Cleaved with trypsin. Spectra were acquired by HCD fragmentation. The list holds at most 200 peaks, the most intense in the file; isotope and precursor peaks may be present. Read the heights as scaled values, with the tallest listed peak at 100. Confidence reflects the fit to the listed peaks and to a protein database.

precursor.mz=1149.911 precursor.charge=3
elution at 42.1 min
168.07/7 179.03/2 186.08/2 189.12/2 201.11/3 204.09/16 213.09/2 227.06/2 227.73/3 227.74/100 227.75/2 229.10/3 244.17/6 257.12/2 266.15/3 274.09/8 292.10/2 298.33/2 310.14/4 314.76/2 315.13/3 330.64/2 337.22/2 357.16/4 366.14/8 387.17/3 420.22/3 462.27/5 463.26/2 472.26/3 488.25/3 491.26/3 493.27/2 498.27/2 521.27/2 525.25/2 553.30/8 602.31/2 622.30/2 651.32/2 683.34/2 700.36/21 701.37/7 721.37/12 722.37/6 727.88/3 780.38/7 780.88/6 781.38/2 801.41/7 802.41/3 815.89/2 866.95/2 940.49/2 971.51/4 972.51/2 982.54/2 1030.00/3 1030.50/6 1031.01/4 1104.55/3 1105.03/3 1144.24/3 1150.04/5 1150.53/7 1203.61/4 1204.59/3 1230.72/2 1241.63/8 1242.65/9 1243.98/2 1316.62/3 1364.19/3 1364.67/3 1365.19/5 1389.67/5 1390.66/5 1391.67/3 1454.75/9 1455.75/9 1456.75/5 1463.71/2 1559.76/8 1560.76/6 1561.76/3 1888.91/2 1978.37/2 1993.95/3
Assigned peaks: 700.36 y6 | 801.41 y7 +T | 971.51 y9 +GL | 1454.75 y14 | 727.88 y14++ | 1364.19 y28++ | 357.16 b4 | 525.25 b6 +PA | 622.30 b7 +P | 721.37 b8 +V | 1241.63 b14 | 1993.95 b22 | 488.25 y4-H2O | 683.34 y6-NH3 | 266.15 int. PPA | 420.22 int. PAPPG | 462.27 int. PPAPV | 491.26 int. PPGPAA | 521.27 int. PPGTPA | 701.37 y6 iso1 | 722.37 b8 iso1 | 802.41 y7 iso1 | 972.51 y9 iso1 | 1242.65 b14 iso1 | 1455.75 y14 iso1 | 1456.75 y14 iso2
Best match: GAMPPAPVPPGTPAPPGPAAMMPDGTLGLTPPTTER (very likely, 90%)
Modified residues: none | Formula: C152H243N39O46S3 | Explained intensity: 30% | Bond coverage: 9 of 35 | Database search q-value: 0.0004 | Measured neutral mass: 3446.711 Da